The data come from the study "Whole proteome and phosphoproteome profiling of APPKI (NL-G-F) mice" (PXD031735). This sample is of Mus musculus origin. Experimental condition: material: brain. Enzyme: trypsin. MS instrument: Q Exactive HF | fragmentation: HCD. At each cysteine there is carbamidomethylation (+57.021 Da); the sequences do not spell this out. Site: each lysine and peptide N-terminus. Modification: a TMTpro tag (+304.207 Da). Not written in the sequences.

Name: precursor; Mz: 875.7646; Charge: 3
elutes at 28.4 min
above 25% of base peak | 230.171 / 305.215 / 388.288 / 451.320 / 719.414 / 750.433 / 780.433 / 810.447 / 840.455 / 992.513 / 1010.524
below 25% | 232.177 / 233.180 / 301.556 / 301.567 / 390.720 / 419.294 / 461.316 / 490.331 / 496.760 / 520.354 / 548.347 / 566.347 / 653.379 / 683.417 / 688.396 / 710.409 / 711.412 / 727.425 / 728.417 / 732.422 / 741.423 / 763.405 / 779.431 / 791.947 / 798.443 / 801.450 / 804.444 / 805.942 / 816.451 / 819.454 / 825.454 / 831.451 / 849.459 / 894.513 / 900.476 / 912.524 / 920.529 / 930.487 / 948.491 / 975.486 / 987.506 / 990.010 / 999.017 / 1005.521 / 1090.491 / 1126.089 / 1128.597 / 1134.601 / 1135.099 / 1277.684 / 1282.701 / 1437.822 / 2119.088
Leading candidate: RSYS[+79.9663]PDGKES[+79.9663]PSDK - high
Formula: C88[13C]21H178N22[15N]6O41P2
Monoisotopic mass: 2624.2706 Da
Precursor mass error: +0.5 ppm
Backbone bonds with an ion: 8 of 13
Precursor neutral mass: 2624.272 Da
Assignments: {"cleaved tag": 305.215, "b4-98(2+)": 390.720, "y1": 451.320, "b1": 461.316, "GK internal": 490.331, "b6-98(2+)": 496.760, "a2": 520.354, "b2": 548.347, "y2": 566.347, "y3": 653.379, "a3": 683.417, "b3": 711.412, "y8-98(2+)": 719.414, "y4-18": 732.422, "b8-98(2+)": 741.423, "y4": 750.433, "b4-98": 780.433, "b9-98(2+)": 805.942, "y5-98": 819.454, "y10-98(2+)": 825.454, "PDGKE internal": 831.451, "y6-98": 948.491, "b6-98": 992.513, "b6": 1090.491, "y8-98": 1437.822}